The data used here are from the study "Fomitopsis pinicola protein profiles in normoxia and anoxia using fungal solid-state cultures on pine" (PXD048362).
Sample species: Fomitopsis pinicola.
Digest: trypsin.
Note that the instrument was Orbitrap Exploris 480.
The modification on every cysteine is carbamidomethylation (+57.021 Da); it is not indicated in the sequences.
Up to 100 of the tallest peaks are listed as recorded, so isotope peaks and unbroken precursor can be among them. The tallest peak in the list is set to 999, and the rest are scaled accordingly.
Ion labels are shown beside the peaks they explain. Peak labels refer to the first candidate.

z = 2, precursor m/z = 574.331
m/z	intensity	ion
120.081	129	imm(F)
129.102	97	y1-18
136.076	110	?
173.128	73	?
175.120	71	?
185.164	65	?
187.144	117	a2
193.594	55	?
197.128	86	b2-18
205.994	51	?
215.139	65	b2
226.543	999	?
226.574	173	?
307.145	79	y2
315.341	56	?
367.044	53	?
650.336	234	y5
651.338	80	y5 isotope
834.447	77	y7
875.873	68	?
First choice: LTVAIPFVCK (prob. 0.90)
Molecular formula: C54H90N12O13S
Theoretical neutral mass: 1146.6471 Da
Backbone bonds with an ion: 4 of 9
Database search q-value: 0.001
Observed mass: 1146.647 Da
Residues the ladder does not order: L1-T2, A4-I5, P6-V8, C9-K10